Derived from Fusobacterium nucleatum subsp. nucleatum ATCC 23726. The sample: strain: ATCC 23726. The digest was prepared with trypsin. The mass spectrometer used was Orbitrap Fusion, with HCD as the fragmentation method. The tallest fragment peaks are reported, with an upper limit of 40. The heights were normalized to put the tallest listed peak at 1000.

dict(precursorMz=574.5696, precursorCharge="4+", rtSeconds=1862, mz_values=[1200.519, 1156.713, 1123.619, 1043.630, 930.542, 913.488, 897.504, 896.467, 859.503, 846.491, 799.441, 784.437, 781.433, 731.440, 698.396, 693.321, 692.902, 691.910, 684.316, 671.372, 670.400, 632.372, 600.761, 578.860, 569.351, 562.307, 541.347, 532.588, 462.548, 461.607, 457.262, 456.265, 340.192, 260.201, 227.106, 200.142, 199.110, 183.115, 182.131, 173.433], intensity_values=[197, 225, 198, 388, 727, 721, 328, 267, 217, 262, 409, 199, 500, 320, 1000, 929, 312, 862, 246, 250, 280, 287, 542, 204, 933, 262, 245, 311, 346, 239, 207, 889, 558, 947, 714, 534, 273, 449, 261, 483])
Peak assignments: {"260.201": "y2", "632.372": "y5", "731.440": "y6", "859.503": "y7", "930.542": "y8", "1043.630": "y9", "1156.713": "y10", "578.860": "y10++", "691.910": "y12++", "461.607": "y12+++", "456.265": "b4", "569.351": "b5", "698.396": "b6", "799.441": "b7", "913.488": "b8", "457.262": "y8-NH3++", "781.433": "b7-H2O", "896.467": "b8-NH3", "670.400": "a6", "199.110": "internal PE-CO", "227.106": "internal PE", "340.192": "internal PEL"}
Best hit: VRAELETNPELLAQVEKDLK (almost certain)
PTMs: none
Monoisotopic mass: 2294.2482 Da
Matched intensity: 64%
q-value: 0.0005
Source protein: Protein RecA (recA, D5RFS4)
Residues: 322-341
Taxon: Fusobacterium nucleatum
Precursor neutral mass: 2294.249 Da